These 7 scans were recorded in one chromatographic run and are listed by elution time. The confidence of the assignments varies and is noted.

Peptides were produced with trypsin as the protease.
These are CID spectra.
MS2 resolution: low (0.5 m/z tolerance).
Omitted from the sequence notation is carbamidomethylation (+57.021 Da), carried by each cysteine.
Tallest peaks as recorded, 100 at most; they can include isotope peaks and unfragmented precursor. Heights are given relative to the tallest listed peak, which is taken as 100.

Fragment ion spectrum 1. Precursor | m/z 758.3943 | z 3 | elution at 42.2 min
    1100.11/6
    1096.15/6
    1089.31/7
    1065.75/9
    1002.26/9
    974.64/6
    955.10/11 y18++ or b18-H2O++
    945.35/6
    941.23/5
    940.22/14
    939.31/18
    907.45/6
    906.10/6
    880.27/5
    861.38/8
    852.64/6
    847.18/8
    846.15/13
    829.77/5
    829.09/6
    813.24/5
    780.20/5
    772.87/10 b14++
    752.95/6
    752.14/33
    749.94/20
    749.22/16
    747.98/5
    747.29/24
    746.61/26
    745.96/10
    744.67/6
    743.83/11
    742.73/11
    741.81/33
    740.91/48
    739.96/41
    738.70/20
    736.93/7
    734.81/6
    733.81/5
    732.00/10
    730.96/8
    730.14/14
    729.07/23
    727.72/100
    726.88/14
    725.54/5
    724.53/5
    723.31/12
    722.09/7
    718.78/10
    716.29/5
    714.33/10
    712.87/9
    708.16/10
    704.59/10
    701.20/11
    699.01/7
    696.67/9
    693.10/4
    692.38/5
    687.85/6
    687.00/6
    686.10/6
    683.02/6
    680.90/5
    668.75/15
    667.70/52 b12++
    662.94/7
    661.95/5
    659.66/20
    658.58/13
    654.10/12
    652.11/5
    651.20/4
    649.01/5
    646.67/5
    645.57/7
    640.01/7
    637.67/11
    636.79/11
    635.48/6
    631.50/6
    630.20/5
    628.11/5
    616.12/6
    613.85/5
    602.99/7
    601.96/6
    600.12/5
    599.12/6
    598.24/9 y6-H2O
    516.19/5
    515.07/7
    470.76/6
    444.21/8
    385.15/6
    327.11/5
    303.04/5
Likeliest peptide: YNSPHPTLADHTPILTAPATR
Confidence in the match: high

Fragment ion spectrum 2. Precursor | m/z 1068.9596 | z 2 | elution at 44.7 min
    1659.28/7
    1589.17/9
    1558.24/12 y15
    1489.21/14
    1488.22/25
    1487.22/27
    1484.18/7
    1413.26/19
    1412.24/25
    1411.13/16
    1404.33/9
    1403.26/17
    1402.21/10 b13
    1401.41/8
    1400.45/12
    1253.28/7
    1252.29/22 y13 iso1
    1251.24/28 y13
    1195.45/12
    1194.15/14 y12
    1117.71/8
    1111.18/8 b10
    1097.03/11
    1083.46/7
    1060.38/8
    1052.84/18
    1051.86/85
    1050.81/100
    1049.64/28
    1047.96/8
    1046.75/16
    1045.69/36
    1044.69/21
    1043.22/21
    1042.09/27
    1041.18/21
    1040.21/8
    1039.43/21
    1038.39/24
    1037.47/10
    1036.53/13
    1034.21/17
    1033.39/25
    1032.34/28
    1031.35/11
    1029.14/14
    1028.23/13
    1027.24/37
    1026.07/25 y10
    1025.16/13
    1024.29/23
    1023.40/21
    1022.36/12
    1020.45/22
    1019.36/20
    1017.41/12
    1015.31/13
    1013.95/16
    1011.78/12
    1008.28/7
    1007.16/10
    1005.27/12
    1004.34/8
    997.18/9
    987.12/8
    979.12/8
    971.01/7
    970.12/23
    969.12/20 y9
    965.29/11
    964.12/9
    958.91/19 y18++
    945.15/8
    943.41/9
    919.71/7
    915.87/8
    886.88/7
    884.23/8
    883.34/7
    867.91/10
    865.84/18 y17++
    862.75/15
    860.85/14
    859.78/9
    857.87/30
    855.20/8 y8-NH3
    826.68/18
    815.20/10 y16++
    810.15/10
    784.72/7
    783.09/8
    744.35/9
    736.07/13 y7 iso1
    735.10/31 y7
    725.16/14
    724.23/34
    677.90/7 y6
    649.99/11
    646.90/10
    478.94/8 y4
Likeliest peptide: YGWTAFCGPAGPHGQASCGR
Confidence in the match: fairly high

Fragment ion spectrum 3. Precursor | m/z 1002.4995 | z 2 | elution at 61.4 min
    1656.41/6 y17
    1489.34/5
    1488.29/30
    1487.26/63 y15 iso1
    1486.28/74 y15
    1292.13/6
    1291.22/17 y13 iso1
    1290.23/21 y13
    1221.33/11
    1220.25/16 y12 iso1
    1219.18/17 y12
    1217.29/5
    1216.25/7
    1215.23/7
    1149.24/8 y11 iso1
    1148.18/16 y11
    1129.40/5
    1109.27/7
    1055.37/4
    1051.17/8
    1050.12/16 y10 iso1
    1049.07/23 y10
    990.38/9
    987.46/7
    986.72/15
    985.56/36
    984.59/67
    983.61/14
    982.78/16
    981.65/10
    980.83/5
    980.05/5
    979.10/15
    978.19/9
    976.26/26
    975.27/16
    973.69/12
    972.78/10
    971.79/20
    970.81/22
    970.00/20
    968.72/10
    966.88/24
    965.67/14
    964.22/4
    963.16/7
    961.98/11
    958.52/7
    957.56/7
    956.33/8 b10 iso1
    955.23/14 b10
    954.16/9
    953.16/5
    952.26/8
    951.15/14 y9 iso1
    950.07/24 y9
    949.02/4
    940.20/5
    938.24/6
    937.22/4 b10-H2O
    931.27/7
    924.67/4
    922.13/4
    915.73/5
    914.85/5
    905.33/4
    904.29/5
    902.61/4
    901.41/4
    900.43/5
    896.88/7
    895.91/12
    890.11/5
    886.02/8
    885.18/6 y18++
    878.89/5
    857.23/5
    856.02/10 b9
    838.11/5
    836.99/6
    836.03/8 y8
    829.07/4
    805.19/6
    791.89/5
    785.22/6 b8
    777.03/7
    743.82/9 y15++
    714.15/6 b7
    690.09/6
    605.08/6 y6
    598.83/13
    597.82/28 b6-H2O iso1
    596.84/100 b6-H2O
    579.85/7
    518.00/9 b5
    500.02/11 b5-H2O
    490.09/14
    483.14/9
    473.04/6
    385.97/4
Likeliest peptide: M(ox)SLGLPVAAVVNCADNTGAK
Confidence in the match: high

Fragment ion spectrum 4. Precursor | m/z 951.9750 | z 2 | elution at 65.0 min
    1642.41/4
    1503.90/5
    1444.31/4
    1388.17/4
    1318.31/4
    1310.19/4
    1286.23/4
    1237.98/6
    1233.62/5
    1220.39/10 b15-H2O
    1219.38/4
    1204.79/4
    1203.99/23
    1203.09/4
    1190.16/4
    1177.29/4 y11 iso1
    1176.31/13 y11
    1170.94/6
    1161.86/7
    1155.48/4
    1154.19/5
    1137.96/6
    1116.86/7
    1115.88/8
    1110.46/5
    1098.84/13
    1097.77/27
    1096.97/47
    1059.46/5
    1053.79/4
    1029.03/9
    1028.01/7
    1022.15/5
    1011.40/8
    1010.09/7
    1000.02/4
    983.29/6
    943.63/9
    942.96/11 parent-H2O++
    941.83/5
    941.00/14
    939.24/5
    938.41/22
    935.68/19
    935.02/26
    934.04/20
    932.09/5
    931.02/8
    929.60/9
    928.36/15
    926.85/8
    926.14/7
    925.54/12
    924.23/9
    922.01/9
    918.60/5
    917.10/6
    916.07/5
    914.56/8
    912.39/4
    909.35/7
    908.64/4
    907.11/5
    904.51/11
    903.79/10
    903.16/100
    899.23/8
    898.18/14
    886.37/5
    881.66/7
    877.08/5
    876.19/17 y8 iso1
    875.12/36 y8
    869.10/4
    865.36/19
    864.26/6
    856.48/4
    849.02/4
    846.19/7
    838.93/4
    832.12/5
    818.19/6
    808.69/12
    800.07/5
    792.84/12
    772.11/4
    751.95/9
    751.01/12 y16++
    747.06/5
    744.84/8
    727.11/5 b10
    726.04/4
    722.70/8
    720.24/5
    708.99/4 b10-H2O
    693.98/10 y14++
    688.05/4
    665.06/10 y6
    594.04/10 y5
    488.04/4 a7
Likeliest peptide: SSGGLGGPGGPGFPLAFGQSR
Confidence in the match: high

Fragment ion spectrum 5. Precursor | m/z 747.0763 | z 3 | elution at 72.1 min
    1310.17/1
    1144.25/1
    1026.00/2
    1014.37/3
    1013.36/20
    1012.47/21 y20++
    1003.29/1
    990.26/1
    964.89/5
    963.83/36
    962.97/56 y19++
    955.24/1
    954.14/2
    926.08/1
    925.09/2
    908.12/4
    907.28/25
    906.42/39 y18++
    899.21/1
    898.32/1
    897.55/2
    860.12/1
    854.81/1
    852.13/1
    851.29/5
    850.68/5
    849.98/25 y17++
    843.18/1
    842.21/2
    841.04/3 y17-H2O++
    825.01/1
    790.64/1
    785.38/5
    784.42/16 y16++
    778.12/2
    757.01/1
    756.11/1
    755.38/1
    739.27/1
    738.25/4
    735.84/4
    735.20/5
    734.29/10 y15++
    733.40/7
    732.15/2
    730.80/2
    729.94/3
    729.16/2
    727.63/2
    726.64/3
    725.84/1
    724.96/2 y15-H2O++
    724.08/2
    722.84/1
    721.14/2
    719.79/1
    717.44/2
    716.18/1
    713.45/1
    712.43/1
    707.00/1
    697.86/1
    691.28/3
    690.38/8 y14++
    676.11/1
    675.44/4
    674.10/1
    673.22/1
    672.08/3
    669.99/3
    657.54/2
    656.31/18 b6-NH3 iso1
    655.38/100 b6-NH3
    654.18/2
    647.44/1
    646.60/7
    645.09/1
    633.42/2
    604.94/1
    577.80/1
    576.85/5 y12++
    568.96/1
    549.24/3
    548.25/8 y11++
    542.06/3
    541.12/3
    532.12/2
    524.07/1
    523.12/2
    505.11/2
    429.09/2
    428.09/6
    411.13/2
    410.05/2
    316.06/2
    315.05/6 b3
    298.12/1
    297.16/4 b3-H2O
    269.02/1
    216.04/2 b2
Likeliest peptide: NTVIIMTSNLGAEHLLSGLAGK
Confidence in the match: high

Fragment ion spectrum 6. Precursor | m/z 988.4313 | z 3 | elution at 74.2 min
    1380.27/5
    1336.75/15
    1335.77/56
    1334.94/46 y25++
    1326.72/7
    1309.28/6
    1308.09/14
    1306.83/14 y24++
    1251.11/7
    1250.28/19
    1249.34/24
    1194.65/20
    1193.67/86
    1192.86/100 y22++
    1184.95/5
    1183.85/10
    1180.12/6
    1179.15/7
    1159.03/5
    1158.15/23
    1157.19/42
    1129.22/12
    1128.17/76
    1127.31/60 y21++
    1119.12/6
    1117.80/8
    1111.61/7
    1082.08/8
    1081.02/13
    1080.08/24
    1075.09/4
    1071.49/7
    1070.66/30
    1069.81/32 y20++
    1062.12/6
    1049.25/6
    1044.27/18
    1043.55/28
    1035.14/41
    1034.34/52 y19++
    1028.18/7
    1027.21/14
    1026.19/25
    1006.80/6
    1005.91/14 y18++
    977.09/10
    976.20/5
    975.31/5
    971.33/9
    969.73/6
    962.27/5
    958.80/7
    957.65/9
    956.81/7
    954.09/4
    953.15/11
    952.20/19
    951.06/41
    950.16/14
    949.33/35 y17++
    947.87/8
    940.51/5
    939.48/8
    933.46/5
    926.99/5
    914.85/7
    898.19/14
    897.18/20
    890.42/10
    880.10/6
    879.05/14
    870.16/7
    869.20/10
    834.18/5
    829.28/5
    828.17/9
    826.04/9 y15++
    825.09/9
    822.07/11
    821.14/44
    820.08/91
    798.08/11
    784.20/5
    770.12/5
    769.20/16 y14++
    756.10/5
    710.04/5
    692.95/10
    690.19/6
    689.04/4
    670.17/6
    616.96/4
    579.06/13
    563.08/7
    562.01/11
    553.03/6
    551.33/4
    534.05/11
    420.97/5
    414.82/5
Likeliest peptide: FFGNLMDAGLCSICGEESFGTGSDHVR
Confidence in the match: high

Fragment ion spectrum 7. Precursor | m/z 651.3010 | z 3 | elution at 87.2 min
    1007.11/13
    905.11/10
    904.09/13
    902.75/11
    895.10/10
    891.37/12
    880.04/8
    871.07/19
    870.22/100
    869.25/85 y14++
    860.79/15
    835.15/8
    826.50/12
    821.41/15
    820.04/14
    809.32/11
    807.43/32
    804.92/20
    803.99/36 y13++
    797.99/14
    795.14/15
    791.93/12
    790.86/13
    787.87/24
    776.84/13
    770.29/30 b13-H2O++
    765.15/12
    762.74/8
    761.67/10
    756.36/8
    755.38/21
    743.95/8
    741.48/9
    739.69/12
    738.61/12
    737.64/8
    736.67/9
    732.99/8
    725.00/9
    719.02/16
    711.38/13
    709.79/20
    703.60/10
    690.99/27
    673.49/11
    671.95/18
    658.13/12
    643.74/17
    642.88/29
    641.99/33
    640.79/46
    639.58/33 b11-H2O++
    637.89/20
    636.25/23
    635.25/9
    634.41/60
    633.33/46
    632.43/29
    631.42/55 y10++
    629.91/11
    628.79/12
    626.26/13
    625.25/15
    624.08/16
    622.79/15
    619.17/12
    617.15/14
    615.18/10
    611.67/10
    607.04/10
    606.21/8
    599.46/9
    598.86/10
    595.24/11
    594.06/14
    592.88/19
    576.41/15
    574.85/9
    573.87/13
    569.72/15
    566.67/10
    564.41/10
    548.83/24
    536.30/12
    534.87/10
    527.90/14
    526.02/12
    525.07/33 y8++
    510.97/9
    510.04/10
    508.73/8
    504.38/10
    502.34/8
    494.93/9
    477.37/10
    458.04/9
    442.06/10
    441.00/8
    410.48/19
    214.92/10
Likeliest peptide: DVMDMVLVTQYFDTM(ox)K
Confidence in the match: medium